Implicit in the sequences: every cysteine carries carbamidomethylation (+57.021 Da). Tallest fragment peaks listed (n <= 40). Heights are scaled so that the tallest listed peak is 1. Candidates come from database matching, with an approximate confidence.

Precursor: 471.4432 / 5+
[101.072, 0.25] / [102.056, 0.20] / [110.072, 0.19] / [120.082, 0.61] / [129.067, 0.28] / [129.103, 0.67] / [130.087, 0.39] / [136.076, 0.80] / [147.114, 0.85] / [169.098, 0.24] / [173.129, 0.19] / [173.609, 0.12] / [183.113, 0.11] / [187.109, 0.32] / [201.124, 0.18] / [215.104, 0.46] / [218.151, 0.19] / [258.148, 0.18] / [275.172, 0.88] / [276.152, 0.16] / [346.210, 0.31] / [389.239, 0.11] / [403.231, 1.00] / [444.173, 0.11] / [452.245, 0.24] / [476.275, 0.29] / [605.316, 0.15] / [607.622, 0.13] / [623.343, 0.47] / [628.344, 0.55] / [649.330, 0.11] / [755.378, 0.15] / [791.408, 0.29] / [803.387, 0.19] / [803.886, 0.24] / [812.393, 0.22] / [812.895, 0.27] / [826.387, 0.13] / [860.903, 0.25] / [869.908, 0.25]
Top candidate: VDNDENEHQLSLRTVSLGAGAK
Estimated confidence: 90%
Alternative assignments: none
Modifications: none | Theoretical neutral mass: 2352.1670 Da | Explained intensity: 53% | Protein: Nucleophosmin (NPM1, P06748) | Location: 33-54 | Species: Homo sapiens | Precursor neutral mass: 2352.180 Da | Order not shown by the fragments: V1-D2, N3-D4, E5-T14, V15-L17
Peak annotations: 101.072 [immonium Q] | 102.056 [immonium E] | 110.072 [immonium H] | 129.067 [int GA] | 129.103 [y1-H2O] | 130.087 [y1-NH3] | 147.114 [y1] | 173.609 [y4++] | 187.109 [a2] | 201.124 [y2-NH3] | 215.104 [b2] | 218.151 [y2] | 258.148 [y3-NH3] | 275.172 [y3] | 346.210 [y4] | 403.231 [y5] | 444.173 [b4] | 826.387 [b14++]

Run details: Sample from Homo sapiens. The sample: material: colorectal tissue, microdissected cells (FFPE); clinical group: adenoma. enzyme=trypsin. Ion dissociation was performed by HCD.